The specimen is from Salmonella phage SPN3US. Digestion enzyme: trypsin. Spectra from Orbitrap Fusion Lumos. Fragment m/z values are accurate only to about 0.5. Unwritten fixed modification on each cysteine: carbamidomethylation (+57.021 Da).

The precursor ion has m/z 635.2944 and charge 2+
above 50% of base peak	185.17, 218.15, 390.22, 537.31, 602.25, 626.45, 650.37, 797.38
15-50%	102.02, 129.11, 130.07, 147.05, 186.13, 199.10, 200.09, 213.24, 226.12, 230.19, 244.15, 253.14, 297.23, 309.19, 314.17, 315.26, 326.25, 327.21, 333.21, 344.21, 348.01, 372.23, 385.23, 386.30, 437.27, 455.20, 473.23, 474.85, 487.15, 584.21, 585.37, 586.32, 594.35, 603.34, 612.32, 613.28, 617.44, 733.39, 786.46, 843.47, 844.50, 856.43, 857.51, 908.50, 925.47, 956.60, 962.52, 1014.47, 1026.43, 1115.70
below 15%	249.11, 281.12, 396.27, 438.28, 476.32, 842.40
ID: ENTQM(+15.99)LFGDAK
Probability: 0.99
Calculated monoisotopic mass: 1268.5707 Da
Explained intensity: 51%
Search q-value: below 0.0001
Measured neutral mass: 1268.574 Da
Order not fixed by the main ion series: E1-N2
Identified fragments:
147.05,y1 +K
218.15,y2 +A
333.21,y3 +D
390.22,y4 +G
537.31,y5 +F
650.37,y6 +L
797.38,y7 +M(+15.99)
925.47,y8 +Q
1026.43,y9 +T
244.15,b2 +EN
473.23,b4 +TQ
733.39,b6 +M(+15.99)L
129.11,y1-18
200.09,y2-18
372.23,y4-18
226.12,b2-18
327.21,b3-18
455.20,b4-18
602.25,b5-18
102.02,a1
626.45,p-18^2
603.34,b5-18 iso1